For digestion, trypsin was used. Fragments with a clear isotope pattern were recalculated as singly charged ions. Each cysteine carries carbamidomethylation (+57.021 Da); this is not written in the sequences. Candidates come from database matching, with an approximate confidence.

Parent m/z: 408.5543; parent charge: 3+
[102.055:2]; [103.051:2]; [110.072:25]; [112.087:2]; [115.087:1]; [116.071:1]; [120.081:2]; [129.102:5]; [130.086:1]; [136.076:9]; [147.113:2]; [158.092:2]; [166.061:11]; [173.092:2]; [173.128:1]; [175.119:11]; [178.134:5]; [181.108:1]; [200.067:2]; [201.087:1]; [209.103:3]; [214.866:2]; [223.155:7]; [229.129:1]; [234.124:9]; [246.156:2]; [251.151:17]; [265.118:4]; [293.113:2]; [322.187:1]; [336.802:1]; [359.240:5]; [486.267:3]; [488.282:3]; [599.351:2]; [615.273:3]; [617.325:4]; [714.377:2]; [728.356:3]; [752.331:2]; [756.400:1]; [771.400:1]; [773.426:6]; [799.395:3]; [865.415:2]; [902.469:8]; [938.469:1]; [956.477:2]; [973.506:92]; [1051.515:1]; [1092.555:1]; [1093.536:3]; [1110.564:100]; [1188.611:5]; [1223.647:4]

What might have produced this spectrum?
LHAEREELAR (prob. 0.99)

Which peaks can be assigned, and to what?
102.055 [Imm-E]; 110.072 [Imm-H]; 112.087 [Imm-R-NH3]; 158.092 [y1-NH3]; 173.092 [internal-AE-CO]; 175.119 [y1]; 181.108 [internal-HA-CO]; 201.087 [internal-AE]; 209.103 [internal-HA]; 223.155 [a2]; 229.129 [y2-NH3]; 246.156 [y2]; 251.151 [b2]; 322.187 [b3]; 359.240 [y3]; 488.282 [y4]; 617.325 [y5]; 756.400 [y6-NH3]; 773.426 [y6]; 865.415 [b7]; 902.469 [y7]; 956.477 [y8-NH3]; 973.506 [y8]; 1092.555 [y9-H2O]; 1093.536 [y9-NH3]; 1110.564 [y9]; 1223.647 [p]

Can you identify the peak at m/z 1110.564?
It is y9 at m/z 1110.564: the last 9 residues (HAEREELAR), charge 1+.

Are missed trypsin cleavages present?
The count is 1, after R5.

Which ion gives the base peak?
m/z 1110.564 is assigned as y9, that is, the last 9 residues (HAEREELAR), charge 1+.